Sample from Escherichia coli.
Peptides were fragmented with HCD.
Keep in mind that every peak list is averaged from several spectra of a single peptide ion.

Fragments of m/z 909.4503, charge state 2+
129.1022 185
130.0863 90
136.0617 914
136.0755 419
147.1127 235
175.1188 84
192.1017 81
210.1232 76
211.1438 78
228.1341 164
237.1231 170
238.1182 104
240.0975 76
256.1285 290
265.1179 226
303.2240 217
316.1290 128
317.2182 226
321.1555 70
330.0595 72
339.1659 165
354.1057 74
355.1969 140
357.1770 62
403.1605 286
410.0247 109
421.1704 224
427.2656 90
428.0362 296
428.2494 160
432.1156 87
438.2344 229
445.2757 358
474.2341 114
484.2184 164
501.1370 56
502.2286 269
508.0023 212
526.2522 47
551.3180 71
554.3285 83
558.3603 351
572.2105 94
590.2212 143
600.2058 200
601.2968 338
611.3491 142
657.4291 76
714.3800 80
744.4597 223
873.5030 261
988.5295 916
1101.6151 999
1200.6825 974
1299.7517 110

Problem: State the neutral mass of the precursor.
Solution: In daltons, 1816.886, from (m/z − 1.00728) × 2.

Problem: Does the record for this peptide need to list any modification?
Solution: Yes, modified as follows: phosphorylation on S3.

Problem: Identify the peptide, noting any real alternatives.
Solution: YTS[Phospho]SVVIDESVIQGIK
Estimated probability: 0.85
Other possibilities: YT[Phospho]SSVVIDESVIQGIK, probability 0.05; YTSS[Phospho]VVIDESVIQGIK, probability 0.05

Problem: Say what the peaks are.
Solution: 129.1022 is y1-18, 130.0863 is y1-17, 136.0755 is immonium Y, 147.1127 is y1, 237.1231 is a2, 265.1179 is b2, 317.2182 is y3, 354.1057 is internal S[Phospho]SV, 421.1704 is b4-98, 427.2656 is y4-18, 428.2494 is y4-17, 432.1156 is b3, 445.2757 is y4, 501.1370 is b4-18, 558.3603 is y5, 600.2058 is b5-18, 657.4291 is y6, 744.4597 is y7, 873.5030 is y8, 988.5295 is y9, 1101.6151 is y10, 1200.6825 is y11, 1299.7517 is y12

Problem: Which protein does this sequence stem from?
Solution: Acetate kinase (ackA, P0A6A3), residues 99 to 114.